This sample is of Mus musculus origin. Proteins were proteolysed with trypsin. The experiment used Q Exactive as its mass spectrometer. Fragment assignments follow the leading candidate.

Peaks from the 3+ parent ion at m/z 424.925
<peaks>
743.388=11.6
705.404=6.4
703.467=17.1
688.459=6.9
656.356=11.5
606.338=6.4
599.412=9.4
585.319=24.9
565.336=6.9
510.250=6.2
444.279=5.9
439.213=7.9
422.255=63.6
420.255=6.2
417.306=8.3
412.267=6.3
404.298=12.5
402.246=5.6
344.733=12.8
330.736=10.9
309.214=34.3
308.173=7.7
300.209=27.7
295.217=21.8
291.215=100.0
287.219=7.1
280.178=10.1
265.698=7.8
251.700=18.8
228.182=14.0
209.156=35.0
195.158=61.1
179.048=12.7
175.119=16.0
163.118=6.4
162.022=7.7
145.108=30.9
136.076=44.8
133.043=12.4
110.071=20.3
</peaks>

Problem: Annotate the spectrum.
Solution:
136.076 → Y immonium
145.108 → cleaved tag
209.156 → b1++
265.698 → b2++
291.215 → y1
300.209 → b3-H2O++
309.214 → b3++
344.733 → b4++
417.306 → b1
422.255 → y2
585.319 → y3
599.412 → b3-H2O
656.356 → y4
688.459 → b4
743.388 → y5

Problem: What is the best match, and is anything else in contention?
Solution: [iTRAQ4plex]-K[iTRAQ4plex]ISAYMK[iTRAQ4plex]
Assignment confidence: fairly confident, 90%

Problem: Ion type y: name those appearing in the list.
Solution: y1, y2, y3, y4 and y5.

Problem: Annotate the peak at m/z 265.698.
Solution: Ion b2++ is the peak at m/z 265.698: the first 2 residues (KI), charge 2+.

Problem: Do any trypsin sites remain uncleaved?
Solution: Count: 1. Location: after K1.

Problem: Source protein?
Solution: Glutathione S-transferase Mu 3 (Gstm3, P19639), residues 193 to 199 (not unique: other genes encoding it, 2).